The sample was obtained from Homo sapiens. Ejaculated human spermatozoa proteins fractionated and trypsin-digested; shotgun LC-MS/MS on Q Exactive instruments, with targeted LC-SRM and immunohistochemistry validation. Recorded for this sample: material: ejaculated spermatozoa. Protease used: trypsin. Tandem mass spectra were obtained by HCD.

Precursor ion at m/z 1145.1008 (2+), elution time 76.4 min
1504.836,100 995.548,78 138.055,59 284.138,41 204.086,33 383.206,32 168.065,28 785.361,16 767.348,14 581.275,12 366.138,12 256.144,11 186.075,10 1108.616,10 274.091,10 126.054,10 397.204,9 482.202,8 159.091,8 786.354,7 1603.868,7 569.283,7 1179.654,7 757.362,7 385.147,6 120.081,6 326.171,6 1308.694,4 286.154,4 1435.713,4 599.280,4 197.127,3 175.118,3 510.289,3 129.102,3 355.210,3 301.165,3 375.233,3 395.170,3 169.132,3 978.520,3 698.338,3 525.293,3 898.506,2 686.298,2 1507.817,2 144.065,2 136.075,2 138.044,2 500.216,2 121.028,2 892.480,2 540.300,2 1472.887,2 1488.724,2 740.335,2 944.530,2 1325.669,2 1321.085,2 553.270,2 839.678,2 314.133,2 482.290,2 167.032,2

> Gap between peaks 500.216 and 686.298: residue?
A residue mass of 186.079, that of tryptophan (W), matches the observed gap of 186.082.

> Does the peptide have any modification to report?
No, nothing to report.

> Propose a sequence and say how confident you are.
WSEPWVPVEALPPSPLELSR
How sure: 0.99

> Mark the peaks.
159.091 imm. W; 169.132 internal VP-CO; 175.118 y1; 197.127 internal VP; 256.144 internal PW-CO; 284.138 internal PW; 286.154 internal WV; 314.133 internal SEP; 326.171 internal PVE; 375.233 y3; 383.206 internal PWV; 385.147 b3-H2O; 397.204 internal PVEA; 482.202 b4-H2O; 500.216 b4; 510.289 internal PVEAL; 540.300 internal PLELS; 686.298 b5; 757.362 a6; 767.348 b6-H2O; 785.361 b6; 898.506 y8; 978.520 y9-NH3; 995.548 y9; 1108.616 y10; 1179.654 y11; 1308.694 y12; 1488.724 b13; 1504.836 y14

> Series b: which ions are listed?
b4, b5, b6 and b13.

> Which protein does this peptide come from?
WD repeat-containing protein 62 (WDR62, O43379), residues 1392 to 1411.